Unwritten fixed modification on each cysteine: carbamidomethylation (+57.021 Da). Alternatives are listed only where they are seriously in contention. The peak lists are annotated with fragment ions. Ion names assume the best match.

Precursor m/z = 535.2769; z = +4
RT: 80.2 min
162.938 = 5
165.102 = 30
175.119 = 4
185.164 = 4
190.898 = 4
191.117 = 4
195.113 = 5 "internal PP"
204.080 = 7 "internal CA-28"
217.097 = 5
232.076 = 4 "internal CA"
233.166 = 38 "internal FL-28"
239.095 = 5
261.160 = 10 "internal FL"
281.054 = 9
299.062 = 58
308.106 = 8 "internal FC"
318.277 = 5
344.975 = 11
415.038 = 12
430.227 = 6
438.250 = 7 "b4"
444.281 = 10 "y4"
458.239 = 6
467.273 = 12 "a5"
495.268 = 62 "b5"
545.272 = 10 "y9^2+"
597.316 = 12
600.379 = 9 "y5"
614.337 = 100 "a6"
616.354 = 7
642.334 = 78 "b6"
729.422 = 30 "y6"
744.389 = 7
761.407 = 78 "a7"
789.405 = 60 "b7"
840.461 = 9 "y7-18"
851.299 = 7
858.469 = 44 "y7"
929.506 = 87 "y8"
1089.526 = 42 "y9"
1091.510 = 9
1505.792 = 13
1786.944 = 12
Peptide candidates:
#1 RPPSGFFLFCAEERPSIK	0.99
PTMs: only the fixed ones
Share of listed intensity explained: 75%
Backbone bonds with an ion: 10 of 17
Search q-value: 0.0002
Order taken from the database: R1-S4, L8-F9, P15-K18

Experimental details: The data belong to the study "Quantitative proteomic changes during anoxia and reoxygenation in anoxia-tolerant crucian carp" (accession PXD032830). Recorded for this sample: organism: Carassius carassius. Proteolytic enzyme: trypsin. Tandem mass spectra were obtained on Q Exactive.